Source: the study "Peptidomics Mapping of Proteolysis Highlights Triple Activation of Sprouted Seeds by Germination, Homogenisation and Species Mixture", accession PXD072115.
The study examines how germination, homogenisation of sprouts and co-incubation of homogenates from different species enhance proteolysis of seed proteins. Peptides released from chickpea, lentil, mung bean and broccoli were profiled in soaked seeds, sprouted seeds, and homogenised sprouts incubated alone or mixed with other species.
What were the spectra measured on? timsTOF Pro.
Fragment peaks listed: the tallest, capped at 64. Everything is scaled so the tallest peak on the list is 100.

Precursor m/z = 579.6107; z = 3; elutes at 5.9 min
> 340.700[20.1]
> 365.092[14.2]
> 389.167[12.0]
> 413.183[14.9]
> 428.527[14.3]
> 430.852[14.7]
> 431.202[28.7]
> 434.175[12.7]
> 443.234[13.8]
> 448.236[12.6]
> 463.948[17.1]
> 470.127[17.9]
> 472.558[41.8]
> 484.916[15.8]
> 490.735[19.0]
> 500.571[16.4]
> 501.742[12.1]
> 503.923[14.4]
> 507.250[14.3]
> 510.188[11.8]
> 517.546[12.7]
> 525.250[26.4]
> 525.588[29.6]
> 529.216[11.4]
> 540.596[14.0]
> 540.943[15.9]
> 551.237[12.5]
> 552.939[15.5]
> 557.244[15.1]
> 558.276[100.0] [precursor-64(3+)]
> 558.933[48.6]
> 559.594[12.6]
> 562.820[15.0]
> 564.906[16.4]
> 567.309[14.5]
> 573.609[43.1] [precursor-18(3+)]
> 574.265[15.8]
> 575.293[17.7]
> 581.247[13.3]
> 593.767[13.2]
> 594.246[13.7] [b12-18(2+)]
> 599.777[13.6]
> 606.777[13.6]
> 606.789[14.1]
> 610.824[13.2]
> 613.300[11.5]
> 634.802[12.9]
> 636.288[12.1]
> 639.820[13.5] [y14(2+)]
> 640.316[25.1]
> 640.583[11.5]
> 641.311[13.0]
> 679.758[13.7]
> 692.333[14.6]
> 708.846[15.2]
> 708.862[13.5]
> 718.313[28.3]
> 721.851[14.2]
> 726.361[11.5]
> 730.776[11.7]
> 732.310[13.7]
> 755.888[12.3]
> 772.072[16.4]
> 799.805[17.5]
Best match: YGTHNTRGGGGM[+15.9949]TGAVGK
Confidence in the match: toss-up
Measured neutral mass: 1735.810 Da